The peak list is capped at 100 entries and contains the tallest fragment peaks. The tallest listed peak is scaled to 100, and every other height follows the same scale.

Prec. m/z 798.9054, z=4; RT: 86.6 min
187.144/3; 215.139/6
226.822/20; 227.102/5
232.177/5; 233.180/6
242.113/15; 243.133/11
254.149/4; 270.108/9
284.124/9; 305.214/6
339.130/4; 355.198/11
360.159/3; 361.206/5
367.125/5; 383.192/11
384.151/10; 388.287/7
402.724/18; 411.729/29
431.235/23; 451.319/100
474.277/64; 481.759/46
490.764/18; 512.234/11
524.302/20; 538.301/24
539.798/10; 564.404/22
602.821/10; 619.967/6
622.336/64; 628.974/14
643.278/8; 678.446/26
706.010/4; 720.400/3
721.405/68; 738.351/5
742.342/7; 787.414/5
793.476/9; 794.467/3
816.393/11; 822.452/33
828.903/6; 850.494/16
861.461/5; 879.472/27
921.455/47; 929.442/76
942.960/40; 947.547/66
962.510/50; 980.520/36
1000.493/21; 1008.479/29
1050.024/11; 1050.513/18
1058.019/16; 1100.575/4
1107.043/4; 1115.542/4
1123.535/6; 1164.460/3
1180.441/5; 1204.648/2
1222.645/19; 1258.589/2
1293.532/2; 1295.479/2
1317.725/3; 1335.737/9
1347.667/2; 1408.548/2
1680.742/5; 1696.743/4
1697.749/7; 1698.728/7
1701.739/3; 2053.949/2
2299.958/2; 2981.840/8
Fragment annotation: y1 +K[TMTpro] at 451.319 | y2 +I at 564.404 | y3 +N at 678.446 | y4 +D at 793.476 | y5 +G at 850.494 | y6 +P at 947.547 | y6²⁺ at 474.277 | y7²⁺ +M at 539.798 | y10²⁺ +E[Cation:Ca]MV at 738.351 | y12²⁺ +GV at 816.393 | y14²⁺ +PE at 929.442 | y17²⁺ +IEL at 1107.043 | b3 +[TMTpro]-TTD at 622.336 | b4 +V at 721.405 | b5 +T at 822.452 | b6 +G at 879.472 | b7 +T at 980.520 | b9 +IE at 1222.645 | b10 +L at 1335.737 | b6-H2O at 861.461 | b7-H2O at 962.510 | b9-H2O at 1204.648 | b10-H2O at 1317.725 | internal-TI-CO at 187.144 | internal-TI at 215.139 | internal-PE at 227.102 | internal-IE at 243.133 | internal-PGD at 270.108 | internal-PEG at 284.124 | internal-PEGV at 383.192 | internal-PGDN at 384.151 | whole tag at 305.214
Assignment: [TMTpro]-TTDVTGTIELPEGVEMVMPGDNIK[TMTpro], carrying a calcium ion in place of two protons (+37.947 Da) at an undetermined site (probable)

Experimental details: Cleaved with trypsin. Run on Orbitrap Fusion Lumos.